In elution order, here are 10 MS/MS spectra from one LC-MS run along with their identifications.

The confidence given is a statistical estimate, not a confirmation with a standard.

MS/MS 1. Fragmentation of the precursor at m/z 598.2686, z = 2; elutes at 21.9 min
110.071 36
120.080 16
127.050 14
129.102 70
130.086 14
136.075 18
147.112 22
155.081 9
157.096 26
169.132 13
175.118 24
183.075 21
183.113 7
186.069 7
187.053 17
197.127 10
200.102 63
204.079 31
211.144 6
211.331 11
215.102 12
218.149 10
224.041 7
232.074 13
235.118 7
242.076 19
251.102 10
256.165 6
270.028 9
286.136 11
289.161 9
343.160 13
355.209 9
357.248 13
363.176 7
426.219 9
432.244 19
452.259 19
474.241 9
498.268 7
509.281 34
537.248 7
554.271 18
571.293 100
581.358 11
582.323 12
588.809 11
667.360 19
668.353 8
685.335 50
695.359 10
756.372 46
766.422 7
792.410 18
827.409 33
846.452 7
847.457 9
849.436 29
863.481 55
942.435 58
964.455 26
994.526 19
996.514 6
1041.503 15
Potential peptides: {"GC[+71.0371]DGPWGPHAK": 0.90}
Interpreted peaks:
129.102: y(1)-H2O
110.071: immonium H
509.281: y(5)
204.079: a(2)
849.436: y(8)
964.455: y(9)
147.112: y(1)
452.259: y(4)
792.410: y(7)
130.086: y(1)-NH3
232.074: b(2)
695.359: y(6)
218.149: y(2)
355.209: y(3)
363.176: GPHA internal

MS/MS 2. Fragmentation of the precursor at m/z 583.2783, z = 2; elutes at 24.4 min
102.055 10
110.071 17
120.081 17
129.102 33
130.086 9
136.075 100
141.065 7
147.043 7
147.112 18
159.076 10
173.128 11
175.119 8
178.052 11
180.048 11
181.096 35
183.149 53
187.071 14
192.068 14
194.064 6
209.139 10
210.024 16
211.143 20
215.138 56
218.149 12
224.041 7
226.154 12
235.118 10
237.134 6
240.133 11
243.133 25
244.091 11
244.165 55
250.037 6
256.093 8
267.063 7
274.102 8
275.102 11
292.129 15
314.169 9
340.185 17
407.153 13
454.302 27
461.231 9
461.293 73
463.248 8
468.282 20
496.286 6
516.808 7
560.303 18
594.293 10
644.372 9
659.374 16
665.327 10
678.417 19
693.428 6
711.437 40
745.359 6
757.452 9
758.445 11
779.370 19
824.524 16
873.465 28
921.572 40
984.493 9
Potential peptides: {"GESLNAMSSAAK": 0.90}
Interpreted peaks:
129.102: y(1)-H2O
779.370: y(8)
147.112: y(1)
187.071: b(2)
218.149: y(2)
159.076: a(2)
102.055: immonium E
594.293: y(6)
665.327: y(7)
130.086: y(1)-NH3
463.248: y(5)
256.093: b(3)-H2O
274.102: b(3)
Probably mixed in: LEPIEKPLPK/2 at m/z 582.36, with b(2) 243.133, y(2) 244.165, b(3) 340.185, y(4) 454.302, y(6) 711.437, y(7) 824.524, y(8) 921.572

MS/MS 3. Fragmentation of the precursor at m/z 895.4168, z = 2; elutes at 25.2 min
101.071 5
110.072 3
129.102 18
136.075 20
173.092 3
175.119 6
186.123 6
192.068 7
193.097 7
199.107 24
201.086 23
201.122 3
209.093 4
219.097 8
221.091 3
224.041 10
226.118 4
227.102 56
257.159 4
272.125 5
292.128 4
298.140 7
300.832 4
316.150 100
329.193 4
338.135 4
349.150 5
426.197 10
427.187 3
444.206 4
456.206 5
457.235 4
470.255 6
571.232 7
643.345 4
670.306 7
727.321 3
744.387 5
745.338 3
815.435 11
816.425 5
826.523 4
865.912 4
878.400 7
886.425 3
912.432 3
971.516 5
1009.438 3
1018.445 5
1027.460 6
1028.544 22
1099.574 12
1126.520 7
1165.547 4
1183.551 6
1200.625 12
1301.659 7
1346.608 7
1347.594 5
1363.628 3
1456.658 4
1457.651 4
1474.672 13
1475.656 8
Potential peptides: {"EAAGKPTQEDVGYQPEA": 0.99}
Interpreted peaks:
316.150: y(3)
227.102: PE internal
199.107: PT internal
201.086: b(2)
136.075: immonium Y
1474.672: b(14)
426.197: y(4)-H2O
219.097: y(2)
571.232: PTQED internal
193.097: GY-CO internal
1346.608: b(13)
298.140: y(3)-H2O
1126.520: b(11)
878.400: y(8)
186.123: GK internal
1183.551: b(12)
1027.460: b(10)
101.071: immonium Q
272.125: b(3)
349.150: GYQ internal
456.206: PTQE internal
209.093: PE-H2O internal
1457.651: b(14)-NH3
444.206: y(4)
1165.547: b(12)-H2O
292.128: YQ internal
457.235: b(5)
1456.658: b(14)-H2O
226.118: QP internal
257.159: AGK internal
886.425: p-H2O 2+
427.187: y(4)-NH3
221.091: GY internal
745.338: y(7)-H2O
173.092: a(2)
1009.438: b(10)-H2O
912.432: b(9)

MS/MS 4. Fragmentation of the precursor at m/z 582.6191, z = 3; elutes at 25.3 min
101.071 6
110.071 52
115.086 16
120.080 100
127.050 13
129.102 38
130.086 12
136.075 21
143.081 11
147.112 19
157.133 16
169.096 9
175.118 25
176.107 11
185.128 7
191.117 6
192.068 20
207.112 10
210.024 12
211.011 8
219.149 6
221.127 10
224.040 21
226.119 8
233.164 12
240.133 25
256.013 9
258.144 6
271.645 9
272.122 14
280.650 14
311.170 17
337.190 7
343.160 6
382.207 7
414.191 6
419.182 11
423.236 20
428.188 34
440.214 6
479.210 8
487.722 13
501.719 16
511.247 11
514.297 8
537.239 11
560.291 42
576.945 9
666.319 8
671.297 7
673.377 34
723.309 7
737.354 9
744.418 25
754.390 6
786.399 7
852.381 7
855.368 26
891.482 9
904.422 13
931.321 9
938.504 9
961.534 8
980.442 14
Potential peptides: {"HRDTGSSNFALHTFR": 0.90}
Interpreted peaks:
120.080: immonium F
110.071: immonium H
560.291: y(4)
428.188: b(8) 2+
673.377: y(5)
855.368: b(8)
744.418: y(6)
175.118: y(1)
423.236: y(3)
157.133: AL-CO internal
501.719: b(9) 2+
280.650: y(4) 2+
419.182: b(8)-H2O 2+
537.239: b(10) 2+
891.482: y(7)
271.645: y(4)-H2O 2+
576.945: p-NH3 3+
337.190: y(5) 2+
723.309: b(7)-H2O
185.128: AL internal

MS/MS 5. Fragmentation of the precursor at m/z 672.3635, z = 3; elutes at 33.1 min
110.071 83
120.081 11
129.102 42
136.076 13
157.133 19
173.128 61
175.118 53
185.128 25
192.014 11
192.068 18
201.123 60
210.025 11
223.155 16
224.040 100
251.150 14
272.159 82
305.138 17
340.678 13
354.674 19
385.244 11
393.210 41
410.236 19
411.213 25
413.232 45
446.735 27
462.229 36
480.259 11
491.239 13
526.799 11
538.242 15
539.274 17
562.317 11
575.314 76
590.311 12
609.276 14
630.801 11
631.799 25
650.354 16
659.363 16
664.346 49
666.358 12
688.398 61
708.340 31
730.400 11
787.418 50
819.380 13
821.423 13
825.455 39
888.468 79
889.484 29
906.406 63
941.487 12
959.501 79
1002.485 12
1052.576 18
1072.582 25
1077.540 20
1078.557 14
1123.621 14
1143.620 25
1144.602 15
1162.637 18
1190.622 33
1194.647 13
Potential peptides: {"ERHDAVLAAGGLHIIGTER": 0.99}
Interpreted peaks:
110.071: immonium H
272.159: IGT internal
575.314: y(5)
688.398: y(6)
175.118: y(1)
664.346: b(13) 2+
413.232: y(7) 2+
825.455: y(7)
462.229: y(4)
1190.622: b(12)
708.340: b(6)
446.735: b(8) 2+
411.213: b(7) 2+
185.128: LA internal
1077.540: b(11)
354.674: b(6) 2+
157.133: LA-CO internal
1162.637: a(12)
1052.576: y(10)
539.274: b(11) 2+
305.138: b(5) 2+
223.155: LH-CO internal
1123.621: y(11)
251.150: LH internal
609.276: b(5)
1194.647: y(12)
821.423: b(7)
666.358: p-H2O 3+
526.799: y(10) 2+
385.244: IIGT internal
562.317: y(11) 2+

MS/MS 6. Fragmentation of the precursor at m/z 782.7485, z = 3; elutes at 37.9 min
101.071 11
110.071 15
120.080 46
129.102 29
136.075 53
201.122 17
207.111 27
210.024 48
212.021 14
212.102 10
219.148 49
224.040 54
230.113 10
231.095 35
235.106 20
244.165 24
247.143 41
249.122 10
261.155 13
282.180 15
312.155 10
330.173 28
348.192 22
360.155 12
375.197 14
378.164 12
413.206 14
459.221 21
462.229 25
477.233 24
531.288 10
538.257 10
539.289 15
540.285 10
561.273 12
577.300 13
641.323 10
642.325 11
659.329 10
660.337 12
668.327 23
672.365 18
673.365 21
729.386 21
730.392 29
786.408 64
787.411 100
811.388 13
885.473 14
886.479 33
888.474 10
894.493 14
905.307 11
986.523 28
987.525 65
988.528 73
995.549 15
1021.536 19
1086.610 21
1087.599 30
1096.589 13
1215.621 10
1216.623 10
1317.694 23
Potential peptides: {"YAYGIKDPITQTTLIETGHPK": 0.90}
Interpreted peaks:
136.075: immonium Y
129.102: y(1)-H2O
207.111: a(2)
244.165: y(2)
668.327: y(6)
235.106: b(2)
1021.536: b(9)
539.289: y(5)
110.071: immonium H
995.549: y(9)
894.493: y(8)
1096.589: y(10)
811.388: b(7)
101.071: immonium Q
540.285: y(10)-NH3 2+

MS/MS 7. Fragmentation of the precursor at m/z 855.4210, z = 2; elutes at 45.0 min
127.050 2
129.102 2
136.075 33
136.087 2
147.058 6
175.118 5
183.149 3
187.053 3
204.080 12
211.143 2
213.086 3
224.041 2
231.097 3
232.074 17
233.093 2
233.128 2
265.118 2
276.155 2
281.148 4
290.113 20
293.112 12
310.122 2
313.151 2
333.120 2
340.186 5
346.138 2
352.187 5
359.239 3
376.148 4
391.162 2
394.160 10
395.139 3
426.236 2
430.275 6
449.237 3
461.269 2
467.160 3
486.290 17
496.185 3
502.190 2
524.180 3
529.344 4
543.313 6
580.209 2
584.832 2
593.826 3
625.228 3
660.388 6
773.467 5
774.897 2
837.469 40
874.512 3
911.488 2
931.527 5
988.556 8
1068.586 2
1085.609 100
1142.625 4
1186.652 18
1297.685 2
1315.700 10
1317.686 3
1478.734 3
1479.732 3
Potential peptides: {"GC[+71.0371]YETPGGTIMVAALR": 0.90}
Interpreted peaks:
1085.609: y(11)
136.075: immonium Y
1186.652: y(12)
232.074: b(2)
293.112: YE internal
204.080: a(2)
1315.700: y(13)
394.160: YET internal
988.556: y(10)
660.388: y(6)
430.275: y(4)
543.313: y(11) 2+
175.118: y(1)
931.527: y(9)
773.467: y(7)
376.148: YET-H2O internal
529.344: y(5)
874.512: y(8)
625.228: b(5)
395.139: b(3)
524.180: b(4)
496.185: a(4)
213.086: ET-H2O internal
231.097: ET internal
593.826: y(12) 2+
359.239: y(3)
467.160: C[+71.0371]YE internal
584.832: y(12)-H2O 2+
1068.586: y(11)-NH3
265.118: YE-CO internal
313.151: TPGG internal
1297.685: y(13)-H2O
426.236: PGGTI internal

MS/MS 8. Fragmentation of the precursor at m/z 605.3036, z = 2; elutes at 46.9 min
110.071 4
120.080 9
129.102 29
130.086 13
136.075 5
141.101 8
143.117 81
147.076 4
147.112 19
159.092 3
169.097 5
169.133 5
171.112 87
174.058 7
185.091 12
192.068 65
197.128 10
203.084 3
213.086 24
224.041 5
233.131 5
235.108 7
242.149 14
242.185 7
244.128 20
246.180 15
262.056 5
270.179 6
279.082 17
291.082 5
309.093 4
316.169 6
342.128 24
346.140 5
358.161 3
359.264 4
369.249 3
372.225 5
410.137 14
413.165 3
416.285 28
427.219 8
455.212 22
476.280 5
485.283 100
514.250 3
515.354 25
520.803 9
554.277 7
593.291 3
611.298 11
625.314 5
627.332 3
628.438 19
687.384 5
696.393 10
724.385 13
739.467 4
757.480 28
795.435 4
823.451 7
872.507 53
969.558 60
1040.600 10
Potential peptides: {"DFM[+15.9949]IAMLKPQ": 0.90}
Interpreted peaks:
244.128: y(2)
410.137: b(3)
120.080: immonium F
235.108: a(2)
372.225: y(3)
346.140: b(3)-CH4SO
687.384: y(6)
147.076: y(1)
Probably mixed in: GLAPDEIVGLVK/2 at m/z 605.86, with y(1) 147.112, b(2) 171.112, b(3) 242.149, y(2) 246.180, y(3) 359.264, y(4) 416.285, y(5) 515.354, y(6) 628.438, y(7) 757.480, y(8) 872.507, y(9) 969.558, y(10) 1040.600

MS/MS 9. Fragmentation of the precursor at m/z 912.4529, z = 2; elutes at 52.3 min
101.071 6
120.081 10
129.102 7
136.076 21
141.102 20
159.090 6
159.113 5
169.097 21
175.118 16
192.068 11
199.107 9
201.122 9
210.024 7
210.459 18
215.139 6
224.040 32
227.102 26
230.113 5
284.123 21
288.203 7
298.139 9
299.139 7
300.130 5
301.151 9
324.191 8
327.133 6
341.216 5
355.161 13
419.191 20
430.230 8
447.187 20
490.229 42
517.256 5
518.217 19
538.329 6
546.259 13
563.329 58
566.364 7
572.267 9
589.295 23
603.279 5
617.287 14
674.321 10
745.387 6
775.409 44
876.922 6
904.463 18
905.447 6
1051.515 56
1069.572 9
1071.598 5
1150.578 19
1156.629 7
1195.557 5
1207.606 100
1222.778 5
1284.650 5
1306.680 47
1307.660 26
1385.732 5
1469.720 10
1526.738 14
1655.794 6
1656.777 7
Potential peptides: {"APEGYVGVFEPDAGFLR": 0.99}
Interpreted peaks:
1207.606: y(11)
563.329: y(5)
1051.515: y(9)
1306.680: y(12)
775.409: y(7)
490.229: a(5)
227.102: PE internal
589.295: a(6)
136.076: immonium Y
284.123: PEG internal
169.097: b(2)
141.102: a(2)
447.187: PEGY internal
518.217: b(5)
1150.578: y(10)
904.463: y(8)
175.118: y(1)
617.287: b(6)
1526.738: y(14)
355.161: b(4)
120.081: immonium F
1469.720: y(13)
674.321: b(7)
199.107: PE-CO internal
298.139: b(3)
288.203: y(2)
1655.794: y(15)
876.922: y(16) 2+
603.279: PEGYVG internal
517.256: y(9)-H2O 2+

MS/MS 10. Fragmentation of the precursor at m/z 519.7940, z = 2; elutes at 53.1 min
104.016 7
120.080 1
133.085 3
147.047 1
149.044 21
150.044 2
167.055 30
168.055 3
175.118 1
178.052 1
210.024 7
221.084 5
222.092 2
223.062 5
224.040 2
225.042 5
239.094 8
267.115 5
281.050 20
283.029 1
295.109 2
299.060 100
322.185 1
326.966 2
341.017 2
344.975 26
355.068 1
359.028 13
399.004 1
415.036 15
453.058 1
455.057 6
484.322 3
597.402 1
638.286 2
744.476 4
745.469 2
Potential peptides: {"MYFLPVLR": 0.90}
Interpreted peaks:
267.115: a(2)
744.476: y(6)
484.322: y(4)
295.109: b(2)
175.118: y(1)
597.402: y(5)
120.080: immonium F

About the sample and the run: The digest was prepared with trypsin. Measurements were performed with Q Exactive HF as the instrument.